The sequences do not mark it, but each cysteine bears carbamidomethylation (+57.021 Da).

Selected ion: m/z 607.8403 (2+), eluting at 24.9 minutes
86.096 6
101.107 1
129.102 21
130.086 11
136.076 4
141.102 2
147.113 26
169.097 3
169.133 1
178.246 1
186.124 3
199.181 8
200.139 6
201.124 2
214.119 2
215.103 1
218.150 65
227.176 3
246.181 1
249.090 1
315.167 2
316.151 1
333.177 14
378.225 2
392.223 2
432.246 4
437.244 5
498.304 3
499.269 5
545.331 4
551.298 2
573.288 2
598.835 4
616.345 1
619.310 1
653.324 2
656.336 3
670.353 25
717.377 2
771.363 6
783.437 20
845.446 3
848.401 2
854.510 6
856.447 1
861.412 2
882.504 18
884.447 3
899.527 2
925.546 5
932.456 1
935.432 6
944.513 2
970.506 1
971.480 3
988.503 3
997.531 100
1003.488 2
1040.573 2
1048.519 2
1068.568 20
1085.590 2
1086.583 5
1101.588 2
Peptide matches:
1. IIDRGDIVDAK | 99%
Modifications: none; Theoretical neutral mass: 1213.6667 Da; Precursor mass error: -0.5 ppm; Intensity explained: 85%; Bonds covered: 9 of 10; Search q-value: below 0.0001; Precursor neutral mass: 1213.666 Da; Order not shown by the fragments: G5-D6
Annotation: Imm-L/I (86.096) | Imm-K (101.107) | y1-H2O (129.102) | y1-NH3 (130.086) | y1 (147.113) | a2 (199.181) | y2-H2O (200.139) | y2-NH3 (201.124) | int(VD) (215.103) | y2 (218.150) | b2 (227.176) | y3-H2O (315.167) | y3-NH3 (316.151) | y3 (333.177) | b7++ (392.223) | y4 (432.246) | y8++ (437.244) | b4 (498.304) | b9++ (499.269) | y5 (545.331) | y10++ (551.298) | precursor-H2O++ (598.835) | b6-NH3 (653.324) | b6 (670.353) | y7 (717.377) | b7 (783.437) | a8 (854.510) | y8-NH3 (856.447) | b8 (882.504) | y9-NH3 (971.480) | y9 (988.503) | b9 (997.531) | a10 (1040.573) | b10 (1068.568) | y10 (1101.588)

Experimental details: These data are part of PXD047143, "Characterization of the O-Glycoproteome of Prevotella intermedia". The biological source of the sample is Prevotella intermedia ATCC 25611 = DSM 20706. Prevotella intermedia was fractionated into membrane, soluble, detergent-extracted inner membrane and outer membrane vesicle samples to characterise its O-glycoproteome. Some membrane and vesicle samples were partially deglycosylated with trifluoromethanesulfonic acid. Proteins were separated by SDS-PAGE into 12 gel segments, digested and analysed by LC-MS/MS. Sample conditions: strain: ATCC 25611. Digestion enzyme: trypsin. Instrument used: Orbitrap Fusion Lumos.